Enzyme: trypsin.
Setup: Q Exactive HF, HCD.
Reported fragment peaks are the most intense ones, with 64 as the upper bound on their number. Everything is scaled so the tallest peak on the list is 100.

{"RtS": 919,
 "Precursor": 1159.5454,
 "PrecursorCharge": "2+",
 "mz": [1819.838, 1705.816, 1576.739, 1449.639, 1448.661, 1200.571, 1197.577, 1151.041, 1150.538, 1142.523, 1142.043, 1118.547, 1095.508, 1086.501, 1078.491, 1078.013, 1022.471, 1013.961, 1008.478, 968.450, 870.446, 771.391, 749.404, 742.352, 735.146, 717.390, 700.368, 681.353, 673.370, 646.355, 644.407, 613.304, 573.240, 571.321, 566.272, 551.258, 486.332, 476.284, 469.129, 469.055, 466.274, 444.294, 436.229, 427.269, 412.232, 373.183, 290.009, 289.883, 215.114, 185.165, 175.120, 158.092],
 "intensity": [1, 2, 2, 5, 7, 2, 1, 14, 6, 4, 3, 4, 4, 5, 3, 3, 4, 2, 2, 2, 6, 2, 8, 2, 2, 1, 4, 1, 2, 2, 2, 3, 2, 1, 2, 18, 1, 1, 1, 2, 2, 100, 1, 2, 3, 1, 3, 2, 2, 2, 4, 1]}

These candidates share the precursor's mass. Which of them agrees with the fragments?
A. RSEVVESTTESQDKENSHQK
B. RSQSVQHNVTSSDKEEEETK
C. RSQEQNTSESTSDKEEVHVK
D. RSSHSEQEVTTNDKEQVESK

A fits best. Matched b and y ions by option: 15 for A, 1 for B, 1 for C and 1 for D.

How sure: high, 99%
Peak identities: b3 at 373.183; y3 at 412.232; b10-17^2 at 551.258; b5 at 571.321; y5 at 613.304; b6 at 700.368; y6 at 742.352; y7 at 870.446; y8-17 at 968.450; b18-17^2 at 1013.961; b18^2 at 1022.471; b19^2 at 1086.501; y9-18 at 1095.508; b10 at 1118.547; precursor-18^2 at 1150.538; precursor-17^2 at 1151.041; y10 at 1200.571; b13 at 1448.661; b14 at 1576.739; b15 at 1705.816; b16 at 1819.838